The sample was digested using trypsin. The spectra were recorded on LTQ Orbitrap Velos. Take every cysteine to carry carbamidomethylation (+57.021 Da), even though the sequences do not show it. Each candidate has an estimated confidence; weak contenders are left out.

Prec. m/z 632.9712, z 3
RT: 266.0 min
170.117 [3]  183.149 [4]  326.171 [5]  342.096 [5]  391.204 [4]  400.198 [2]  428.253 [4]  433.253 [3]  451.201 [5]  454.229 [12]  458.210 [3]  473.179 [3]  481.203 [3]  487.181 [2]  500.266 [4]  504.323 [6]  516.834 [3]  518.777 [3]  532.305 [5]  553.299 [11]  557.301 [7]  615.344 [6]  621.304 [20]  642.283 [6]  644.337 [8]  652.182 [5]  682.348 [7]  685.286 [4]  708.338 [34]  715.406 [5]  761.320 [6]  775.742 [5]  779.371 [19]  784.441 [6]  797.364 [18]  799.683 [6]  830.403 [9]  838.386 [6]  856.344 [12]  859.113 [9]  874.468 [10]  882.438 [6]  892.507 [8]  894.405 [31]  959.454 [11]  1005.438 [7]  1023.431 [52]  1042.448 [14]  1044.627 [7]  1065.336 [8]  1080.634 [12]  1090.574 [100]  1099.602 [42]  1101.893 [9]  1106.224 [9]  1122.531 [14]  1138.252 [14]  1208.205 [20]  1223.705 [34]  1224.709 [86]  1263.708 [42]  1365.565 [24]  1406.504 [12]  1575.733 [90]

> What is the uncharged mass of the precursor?
By the relation M = (m/z − 1.00728) × 3, M is 1895.892 Da.

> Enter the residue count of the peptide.
Its length is 17 residues.

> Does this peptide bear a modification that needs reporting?
Reportable modification: yes; cyclisation to pyroglutamate on the N-terminus and oxidation on M15.

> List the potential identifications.
1. [Gln->pyro-Glu]-QPIPIDQVEDASGIM[Oxidation]ER	99%

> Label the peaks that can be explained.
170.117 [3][?]  183.149 [4][?]  326.171 [5][internal PID]  342.096 [5][?]  391.204 [4][?]  400.198 [2][?]  428.253 [4][?]  433.253 [3][?]  451.201 [5][y3]  454.229 [12][internal PIDQ]  458.210 [3][?]  473.179 [3][?]  481.203 [3][?]  487.181 [2][?]  500.266 [4][?]  504.323 [6][?]  516.834 [3][?]  518.777 [3][?]  532.305 [5][b5]  553.299 [11][internal PIDQV]  557.301 [7][?]  615.344 [6][?]  621.304 [20][y5]  642.283 [6][?]  644.337 [8][y6-64]  652.182 [5][?]  682.348 [7][?]  685.286 [4][?]  708.338 [34][y6]  715.406 [5][?]  761.320 [6][?]  775.742 [5][?]  779.371 [19][y7]  784.441 [6][?]  797.364 [18][?]  799.683 [6][?]  830.403 [9][y8-64]  838.386 [6][?]  856.344 [12][?]  859.113 [9][?]  874.468 [10][b8]  882.438 [6][?]  892.507 [8][?]  894.405 [31][y8]  959.454 [11][?]  1005.438 [7][y9-18]  1023.431 [52][y9]  1042.448 [14][?]  1044.627 [7][?]  1065.336 [8][?]  1080.634 [12][?]  1090.574 [100][?]  1099.602 [42][?]  1101.893 [9][?]  1106.224 [9][?]  1122.531 [14][y10]  1138.252 [14][?]  1208.205 [20][?]  1223.705 [34][?]  1224.709 [86][?]  1263.708 [42][?]  1365.565 [24][?]  1406.504 [12][?]  1575.733 [90][y14]

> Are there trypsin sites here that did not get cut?
Zero.

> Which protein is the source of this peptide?
glutamate synthase (ferredoxin) (LOC112286024, A0A7I4EPB0), residues 958 to 974.